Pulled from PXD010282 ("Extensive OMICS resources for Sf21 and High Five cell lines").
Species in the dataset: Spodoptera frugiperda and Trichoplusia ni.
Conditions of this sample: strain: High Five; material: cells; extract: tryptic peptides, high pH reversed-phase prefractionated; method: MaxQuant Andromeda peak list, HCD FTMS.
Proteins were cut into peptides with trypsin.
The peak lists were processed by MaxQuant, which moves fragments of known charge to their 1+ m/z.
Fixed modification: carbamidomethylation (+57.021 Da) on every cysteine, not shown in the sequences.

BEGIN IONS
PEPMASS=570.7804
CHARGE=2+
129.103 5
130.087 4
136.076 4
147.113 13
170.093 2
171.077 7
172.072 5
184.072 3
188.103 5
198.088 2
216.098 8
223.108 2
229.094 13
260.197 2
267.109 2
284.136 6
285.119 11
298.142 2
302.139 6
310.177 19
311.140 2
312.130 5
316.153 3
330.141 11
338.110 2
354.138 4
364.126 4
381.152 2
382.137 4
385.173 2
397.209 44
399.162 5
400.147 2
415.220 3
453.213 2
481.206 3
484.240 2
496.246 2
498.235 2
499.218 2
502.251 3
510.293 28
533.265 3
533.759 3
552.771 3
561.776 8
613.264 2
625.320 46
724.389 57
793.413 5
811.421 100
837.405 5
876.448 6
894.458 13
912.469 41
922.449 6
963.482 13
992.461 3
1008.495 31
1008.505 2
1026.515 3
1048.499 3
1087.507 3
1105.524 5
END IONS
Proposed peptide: GGNTSVDISYK
Confidence in the match: 99%
Next best: none in contention
Modified residues: none
Calculated monoisotopic mass: 1139.5459 Da
Mass error: +0.3 ppm
Explained intensity: 75%
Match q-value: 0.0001
Protein: Tryptophan--tRNA ligase, cytoplasmic (LOC113498613, A0A7E5W1V2)
Location: 326-336
Observed mass: 1139.546 Da
Residues the ladder does not order: none
Fragment assignments: y7 (811.421), y6 (724.389), y5 (625.320), y3 (397.209), y8 (912.469), y4 (510.293), y2 (310.177), y1 (147.113), b3 (229.094), y8-H2O (894.458), b4 (330.141), prec-H2O^2 (561.776), internal NT (216.098), y1-H2O (129.103), internal GN (172.072), b4-H2O (312.130), internal NT-CO (188.103), b5-H2O (399.162), y7-H2O (793.413), Imm-Y (136.076), y1-NH3 (130.087), y10-NH3^2 (533.759), y10-H2O^2 (533.265), internal SVDI (415.220), y9 (1026.515), internal DIS (316.153), b6-NH3 (499.218), b5-NH3 (400.147), internal DIS-H2O (298.142), internal NT-H2O (198.088), b6-H2O (498.235), y9-H2O (1008.505), b7-H2O (613.264)